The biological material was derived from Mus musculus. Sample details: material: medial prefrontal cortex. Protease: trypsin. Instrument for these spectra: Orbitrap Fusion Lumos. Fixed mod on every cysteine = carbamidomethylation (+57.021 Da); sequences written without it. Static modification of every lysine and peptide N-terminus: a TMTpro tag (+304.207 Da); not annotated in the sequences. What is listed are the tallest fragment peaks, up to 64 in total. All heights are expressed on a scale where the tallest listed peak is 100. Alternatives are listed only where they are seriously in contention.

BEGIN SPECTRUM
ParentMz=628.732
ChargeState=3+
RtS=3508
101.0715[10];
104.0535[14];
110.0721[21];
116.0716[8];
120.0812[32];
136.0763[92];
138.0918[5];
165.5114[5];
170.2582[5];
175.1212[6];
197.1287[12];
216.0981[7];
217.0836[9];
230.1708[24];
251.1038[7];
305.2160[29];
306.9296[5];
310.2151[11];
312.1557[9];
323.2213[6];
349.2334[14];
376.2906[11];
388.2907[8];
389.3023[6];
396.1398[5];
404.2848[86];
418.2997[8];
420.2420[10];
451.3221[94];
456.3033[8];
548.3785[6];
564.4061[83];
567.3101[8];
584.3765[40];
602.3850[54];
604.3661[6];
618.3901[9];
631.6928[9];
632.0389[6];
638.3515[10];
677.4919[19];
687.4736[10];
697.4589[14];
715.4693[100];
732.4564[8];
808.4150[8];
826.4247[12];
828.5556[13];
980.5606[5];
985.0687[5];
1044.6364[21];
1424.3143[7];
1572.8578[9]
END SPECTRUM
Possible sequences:
1. VPTLLTDYILK	high, 99%
Modifications: only the fixed ones
Theoretical neutral mass: 1883.1629 Da
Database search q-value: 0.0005
Source protein: Fasciculation and elongation protein zeta-1 (Fez1, Q8K0X8)
Location: 377-387
Organism: Mus musculus
Fragment matches: 136.0763 = immonium Y; 217.0836 = int. TD; 305.2160 = cleaved tag; 376.2906 = a1; 404.2848 = b1; 451.3221 = y1; 564.4061 = y2; 584.3765 = b3-H2O; 602.3850 = b3; 677.4919 = y3; 687.4736 = a4; 697.4589 = b4-H2O; 715.4693 = b4; 828.5556 = b5; 1044.6364 = b7